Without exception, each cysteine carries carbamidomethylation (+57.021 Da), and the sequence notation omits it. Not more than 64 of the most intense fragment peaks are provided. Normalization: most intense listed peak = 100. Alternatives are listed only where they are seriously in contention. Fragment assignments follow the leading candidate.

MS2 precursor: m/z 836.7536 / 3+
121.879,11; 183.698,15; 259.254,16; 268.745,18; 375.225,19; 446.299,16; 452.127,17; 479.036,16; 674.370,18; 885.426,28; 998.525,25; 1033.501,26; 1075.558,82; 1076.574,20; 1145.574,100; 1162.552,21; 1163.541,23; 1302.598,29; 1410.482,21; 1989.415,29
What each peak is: [(375.225, "y3+ +LDK"), (1075.558, "y9+"), (674.370, "b5+"), (1033.501, "b8+ +ETE"), (1162.552, "b9+ +E"), (1302.598, "b11-H2O+")]
Leading candidate: FREQLETEEASIDSLEQKLDK (0.90)
PTMs: none | Molecular formula: C107H174N28O41 | Monoisotopic mass: 2507.2391 Da | Mass error: -0.1 ppm | Share of listed intensity explained: 35% | Observed mass: 2507.239 Da | Stretches of unproven order: F1-L5, E6-E8, A10-I12, D13-K18, L19-K21

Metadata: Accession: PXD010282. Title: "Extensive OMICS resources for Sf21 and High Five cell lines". Organisms in this study: Spodoptera frugiperda and Trichoplusia ni. Conditions of this sample: strain: High Five; material: cells; extract: tryptic peptides, high pH reversed-phase prefractionated; method: MaxQuant Andromeda peak list, HCD FTMS. The proteins underwent trypsin digestion. The software merged each recognised isotope cluster into one peak at charge 1.